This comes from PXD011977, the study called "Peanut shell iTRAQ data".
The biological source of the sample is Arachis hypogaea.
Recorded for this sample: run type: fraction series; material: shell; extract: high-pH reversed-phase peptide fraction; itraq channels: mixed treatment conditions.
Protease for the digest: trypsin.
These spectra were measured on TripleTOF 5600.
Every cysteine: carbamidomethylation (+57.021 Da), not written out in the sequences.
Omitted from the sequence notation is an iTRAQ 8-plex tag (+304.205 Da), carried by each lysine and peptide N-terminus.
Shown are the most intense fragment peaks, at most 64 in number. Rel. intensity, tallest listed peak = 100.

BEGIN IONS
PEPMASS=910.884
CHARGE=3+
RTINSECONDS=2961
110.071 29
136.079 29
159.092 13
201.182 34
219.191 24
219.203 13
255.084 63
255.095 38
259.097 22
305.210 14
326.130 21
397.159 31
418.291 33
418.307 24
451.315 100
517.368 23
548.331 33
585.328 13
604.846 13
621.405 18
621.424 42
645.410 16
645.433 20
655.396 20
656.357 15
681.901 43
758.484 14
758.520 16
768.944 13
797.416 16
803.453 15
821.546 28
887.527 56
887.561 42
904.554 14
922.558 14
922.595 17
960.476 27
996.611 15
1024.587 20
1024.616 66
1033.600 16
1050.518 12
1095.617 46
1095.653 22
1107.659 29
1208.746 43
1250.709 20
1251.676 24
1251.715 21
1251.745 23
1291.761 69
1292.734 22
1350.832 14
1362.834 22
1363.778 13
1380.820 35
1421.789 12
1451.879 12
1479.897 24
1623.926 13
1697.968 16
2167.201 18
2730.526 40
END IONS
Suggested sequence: LVQIEHALTAVGSGQTSLGIK
Confidence: 99%
Mods: only the fixed ones | Chemical formula: C107[13C]14H208N32[15N]2O36 | Intensity explained: 53% | Bonds covered: 18 of 20 | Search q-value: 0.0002 | Neutral mass: 2729.630 Da
Identified fragments:
- y1, 451.315
- b9-18, 1291.761
- b6, 1024.616
- b8, 1208.746
- b10-18(2+), 681.901
- b5, 887.561
- y3, 621.424
- b10, 1380.820
- b7(2+), 548.331
- b1, 418.291
- immonium H, 110.071
- y8, 1107.659
- y5, 821.546
- b11, 1479.897
- b2, 517.368
- b9-17, 1292.734
- b10-18, 1362.834
- b7, 1095.653
- y10, 1251.715
- b3, 645.433
- b9(2+), 655.396
- b19, 2167.201
- y6, 922.595
- y7-17, 1033.600
- b4, 758.520
- b13-18(2+), 803.453
- b10-17, 1363.778
- b12(2+), 768.944
- b13, 1623.926